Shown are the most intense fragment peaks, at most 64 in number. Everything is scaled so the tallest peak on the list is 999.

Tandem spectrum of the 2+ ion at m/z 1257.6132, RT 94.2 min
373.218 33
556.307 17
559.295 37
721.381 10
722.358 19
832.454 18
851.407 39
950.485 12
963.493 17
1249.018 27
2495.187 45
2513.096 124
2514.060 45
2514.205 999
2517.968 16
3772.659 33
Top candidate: LGGSLQYIMGEQTWVEYWPTR (prob. 90%)
PTMs: none
Formula: C116H168N28O33S
Precursor error: +2.7 ppm
Explained intensity: 79%
Interpreted peaks: 373.22 -> y3 | 559.30 -> y4 | 722.36 -> y5 | 851.41 -> y6 | 556.31 -> b6 | 832.45 -> b8 | 963.49 -> b9 | 2514.21 -> precursor

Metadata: Digestion of the proteins employed trypsin. Tandem mass spectra were obtained on timsTOF Pro.